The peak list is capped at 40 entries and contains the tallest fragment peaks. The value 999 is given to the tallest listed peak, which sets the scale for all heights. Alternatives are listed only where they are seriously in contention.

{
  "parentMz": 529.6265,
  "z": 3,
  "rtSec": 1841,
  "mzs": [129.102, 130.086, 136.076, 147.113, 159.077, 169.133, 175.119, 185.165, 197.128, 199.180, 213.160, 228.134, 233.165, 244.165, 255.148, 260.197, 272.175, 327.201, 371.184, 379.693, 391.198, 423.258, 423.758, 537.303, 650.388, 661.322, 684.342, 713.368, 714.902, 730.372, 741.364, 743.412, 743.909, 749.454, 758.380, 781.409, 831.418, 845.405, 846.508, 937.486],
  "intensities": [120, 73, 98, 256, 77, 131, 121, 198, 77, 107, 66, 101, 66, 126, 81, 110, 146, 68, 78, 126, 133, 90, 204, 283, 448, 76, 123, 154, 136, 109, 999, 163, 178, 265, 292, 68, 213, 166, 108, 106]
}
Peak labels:
147.113	y1 +K
260.197	y2 +L
423.258	y3 +Y
537.303	y4 +N
650.388	y5 +I
749.454	y6 +V
846.508	y7 +P
423.758	y7²⁺
714.902	y14²⁺
743.412	y15²⁺ +G
159.077	b2 +TG
684.342	b8
741.364	b9 +G
371.184	b9²⁺
937.486	b11 +PV
129.102	y1-H2O
130.086	y1-NH3
713.368	a9
169.133	int(PV-CO)
185.165	int(VI-CO)
197.128	int(PV)
213.160	int(VI)
228.134	int(IN)
327.201	int(VIN)
391.198	int(INY)
136.076	immonium Y
743.909	y15²⁺ iso1
Assignment: TGARPSGGGPVINYLK - 99%
Calculated monoisotopic mass: 1585.8576 Da | Measured neutral mass: 1585.858 Da

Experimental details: The protease used was trypsin. The measurements were made on Orbitrap Fusion.